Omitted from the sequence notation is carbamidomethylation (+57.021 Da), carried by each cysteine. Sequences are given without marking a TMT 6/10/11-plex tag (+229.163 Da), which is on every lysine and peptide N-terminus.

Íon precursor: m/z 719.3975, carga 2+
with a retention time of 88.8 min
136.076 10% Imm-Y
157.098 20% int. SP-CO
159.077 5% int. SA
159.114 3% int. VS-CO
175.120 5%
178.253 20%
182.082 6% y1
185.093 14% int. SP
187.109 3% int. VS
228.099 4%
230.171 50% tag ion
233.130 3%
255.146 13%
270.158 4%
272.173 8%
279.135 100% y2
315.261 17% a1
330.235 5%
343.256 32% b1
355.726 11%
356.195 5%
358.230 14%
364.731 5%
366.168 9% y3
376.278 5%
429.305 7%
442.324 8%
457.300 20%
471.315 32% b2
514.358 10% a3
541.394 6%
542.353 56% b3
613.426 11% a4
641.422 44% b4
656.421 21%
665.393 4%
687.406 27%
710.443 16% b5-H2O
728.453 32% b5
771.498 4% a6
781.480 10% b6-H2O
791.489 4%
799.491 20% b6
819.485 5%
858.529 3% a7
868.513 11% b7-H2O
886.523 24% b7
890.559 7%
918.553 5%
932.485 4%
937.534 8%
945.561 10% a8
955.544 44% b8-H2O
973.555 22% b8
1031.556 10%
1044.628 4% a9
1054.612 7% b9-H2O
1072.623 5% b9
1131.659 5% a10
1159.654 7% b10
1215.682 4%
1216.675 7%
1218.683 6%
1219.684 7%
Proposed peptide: IQAVSASSVSPY
Est. probability: 99%
Modifications: only the fixed ones; Precursor mass error: +6.3 ppm; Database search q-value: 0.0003; From protein: Putative cell wall binding repeat 2-containing protein (Dhaf_2155, B8FS51); Location: 518-529; Protein's organism: Desulfitobacterium hafniense; Termini: one end was not made by the enzyme

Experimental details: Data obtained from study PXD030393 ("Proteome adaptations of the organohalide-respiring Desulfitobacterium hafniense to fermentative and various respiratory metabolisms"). The sample comes from Desulfitobacterium hafniense DCB-2. Sample details: strain: DCB-2; material: cells; extract: OFF-Gel peptide fraction; fraction: 06. Proteolytic enzyme: trypsin. The instrument was Orbitrap Fusion Lumos, and the fragmentation method was HCD.